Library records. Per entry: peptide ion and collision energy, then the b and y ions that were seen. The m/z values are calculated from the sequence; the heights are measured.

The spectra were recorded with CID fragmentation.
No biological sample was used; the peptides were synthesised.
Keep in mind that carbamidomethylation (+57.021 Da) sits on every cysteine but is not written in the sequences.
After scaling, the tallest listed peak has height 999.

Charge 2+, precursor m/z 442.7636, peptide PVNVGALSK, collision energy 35
147.113 20 y1
197.128 190 b2
234.145 40 y2
311.171 130 b3
347.229 30 y3
394.237 10 y8^2+
410.240 100 b4
418.266 30 y4
475.287 260 y5
538.298 20 b6
574.356 140 y6
651.382 20 b7
688.399 999 y7
738.414 20 b8
787.467 130 y8

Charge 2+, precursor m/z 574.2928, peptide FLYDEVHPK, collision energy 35
244.166 150 y2
261.160 240 b2
381.224 90 y3
424.223 40 b3
444.217 270 y7^2+
480.293 80 y4
500.759 110 y8^2+
539.250 50 b4
609.336 100 y5
668.293 20 b5
724.362 280 y6
767.361 40 b6
887.426 999 y7
904.420 240 b7
1000.510 30 y8
1001.473 20 b8

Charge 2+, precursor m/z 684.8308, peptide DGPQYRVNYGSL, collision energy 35
219.134 90 y2
276.155 130 y3
398.167 70 b4
404.719 20 y7^2+
439.219 290 y4
465.725 20 b8^2+
486.251 20 y8^2+
547.257 390 b9^2+
550.280 10 y9^2+
553.262 340 y5
561.230 220 b5
575.767 330 b10^2+
598.807 699 y10^2+
619.283 999 b11^2+
627.317 140 y11^2+
652.330 220 y6
717.331 260 b6
808.431 360 y7
816.400 539 b7
930.443 789 b8
971.495 260 y8
1093.506 749 b9
1099.553 20 y9
1150.528 270 b10
1237.560 30 b11

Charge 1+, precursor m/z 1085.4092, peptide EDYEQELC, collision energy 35
408.140 10 b3
421.175 60 y3
537.183 40 b4
549.234 110 y4
665.241 130 b5
678.276 40 y5
794.284 430 b6
841.340 70 y6
907.368 999 b7

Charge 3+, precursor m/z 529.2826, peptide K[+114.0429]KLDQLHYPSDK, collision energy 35
175.090 70 y3^2+
186.124 20 b2^2+
223.616 20 y4^2+
262.140 80 y2
300.179 140 b4^2+
305.148 20 y5^2+
349.172 80 y3
364.208 40 b5^2+
371.240 250 b2
373.677 440 y6^2+
420.751 120 b6^2+
430.219 120 y7^2+
446.225 829 y4
484.324 160 b3
489.280 629 b7^2+
494.248 380 y8^2+
551.762 100 y9^2+
570.812 779 b8^2+
599.351 569 b4
608.304 350 y10^2+
609.288 999 y5
619.338 110 b9^2+
662.854 260 b10^2+
672.351 310 y11^2+
720.367 899 b11^2+
727.410 290 b5
746.347 410 y6
840.494 330 b6
859.431 180 y7
977.553 90 b7
987.489 10 y8
1140.616 120 b8
1215.600 10 y10